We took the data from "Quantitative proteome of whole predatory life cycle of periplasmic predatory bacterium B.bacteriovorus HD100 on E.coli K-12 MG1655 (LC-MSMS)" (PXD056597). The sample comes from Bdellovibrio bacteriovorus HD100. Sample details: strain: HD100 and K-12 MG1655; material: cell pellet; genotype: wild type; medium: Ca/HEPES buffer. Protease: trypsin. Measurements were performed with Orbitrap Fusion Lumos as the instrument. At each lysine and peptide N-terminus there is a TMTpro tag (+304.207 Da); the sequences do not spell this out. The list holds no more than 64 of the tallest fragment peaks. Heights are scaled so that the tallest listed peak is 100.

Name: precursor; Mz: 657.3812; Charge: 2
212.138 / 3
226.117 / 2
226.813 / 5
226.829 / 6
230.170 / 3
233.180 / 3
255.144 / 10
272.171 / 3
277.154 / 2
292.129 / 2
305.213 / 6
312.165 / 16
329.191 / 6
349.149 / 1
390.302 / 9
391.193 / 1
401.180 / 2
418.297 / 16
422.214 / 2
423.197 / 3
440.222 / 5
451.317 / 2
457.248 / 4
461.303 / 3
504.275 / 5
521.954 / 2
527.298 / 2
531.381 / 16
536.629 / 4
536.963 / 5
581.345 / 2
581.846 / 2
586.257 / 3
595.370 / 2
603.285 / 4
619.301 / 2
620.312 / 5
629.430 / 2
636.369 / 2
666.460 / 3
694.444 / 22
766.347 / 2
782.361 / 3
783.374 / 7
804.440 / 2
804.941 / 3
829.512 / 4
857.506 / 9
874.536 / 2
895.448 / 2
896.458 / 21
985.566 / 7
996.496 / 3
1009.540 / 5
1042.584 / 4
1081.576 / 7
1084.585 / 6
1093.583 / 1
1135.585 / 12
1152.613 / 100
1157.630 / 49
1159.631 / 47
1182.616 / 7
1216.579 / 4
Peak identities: 255.144 y2-NH3 | 272.171 y2 | 305.213 intact tag | 312.165 y3-NH3 | 329.191 y3 | 349.149 int. YQG | 390.302 a1 | 418.297 b1 | 440.222 y4-NH3 | 457.248 y4 | 531.381 b2 | 603.285 y5-NH3 | 620.312 y5 | 694.444 b3 | 766.347 y6-NH3 | 783.374 y6 | 829.512 a4 | 857.506 b4 | 896.458 y7 | 985.566 b5 | 1042.584 b6
Match: ILYYQGPR
Assignment confidence: 0.99
Lower-ranked matches: none
PTMs: only the fixed ones | Elemental formula: C56[13C]7H97N13[15N]2O15 | Theoretical neutral mass: 1312.7464 Da | Precursor mass error: +1.1 ppm | Bonds covered: 6 of 7 | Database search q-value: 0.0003 | Organism: Bdellovibrio bacteriovorus | Order not fixed by the main ion series: P7-R8